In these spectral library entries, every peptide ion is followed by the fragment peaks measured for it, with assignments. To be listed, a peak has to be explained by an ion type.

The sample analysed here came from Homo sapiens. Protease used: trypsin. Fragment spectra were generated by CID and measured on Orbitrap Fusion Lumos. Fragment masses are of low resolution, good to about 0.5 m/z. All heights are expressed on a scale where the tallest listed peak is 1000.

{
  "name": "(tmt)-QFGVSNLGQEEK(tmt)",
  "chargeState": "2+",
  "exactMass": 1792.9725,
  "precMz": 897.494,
  "Mz": [330.20,358.25,359.17,376.33,477.35,505.36,562.44,616.38,633.41,661.49,748.54,762.58,819.48,820.47,844.55,845.66,862.55,888.46,914.66,932.60,947.67,975.65,1029.73,1032.72,1046.67,1115.58,1132.72,1133.68,1134.73,1160.75,1232.78,1261.81,1289.82,1290.80,1401.78,1418.85,1436.87,1437.81],
  "I": [122,268,40,277,106,505,374,49,243,437,253,101,735,153,47,54,375,249,37,319,71,398,92,99,275,66,44,1000,61,129,165,46,809,64,41,487,930,100],
  "label": ["a1","b1","b1 isotope","y1","a2","y2 or b2","b3","y3-H2O","a4","b4","b5","y4","y5","y5 isotope","b6-H2O","b6-NH3","b6","parent-H2O++","y6-H2O","y6","a7","b7","y7-NH3","b8","y7","y8-H2O","a9","y8","y8 isotope","b9","y9","a10","y10","y10 isotope","b11-NH3","b11","y11","y11 isotope"]
}
Probability correct: 99%

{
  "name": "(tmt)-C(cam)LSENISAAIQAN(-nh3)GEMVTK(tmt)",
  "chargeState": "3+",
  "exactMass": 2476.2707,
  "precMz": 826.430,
  "Mz": [376.28,447.39,477.37,503.36,531.37,552.88,576.47,588.34,595.37,644.87,651.96,687.37,690.51,707.49,744.53,766.50,793.20,833.61,886.09,946.59,947.62,951.60,990.57,991.73,1001.16,1033.60,1051.62,1061.69,1062.66,1104.65,1175.65,1189.67,1288.80,1302.79,1416.95,1487.85],
  "I": [282,52,724,62,52,130,289,1000,119,686,131,119,96,105,953,55,443,109,108,293,73,210,597,98,543,92,230,688,57,213,318,426,453,72,105,53],
  "label": ["y1","y6++","y2","b2","y8++","b8++","y3","b9++","y9++","b10++","y10++","y11++","y4-NH3","y4","b12++","y13++","b13++","b5","b15++","b6","b6 isotope","b16++","y7","y7 isotope","b17++","b7","b18++","y8","y8 isotope","b8","b9","y9","b10","y10","b11","b12"]
}
Probability correct: 85%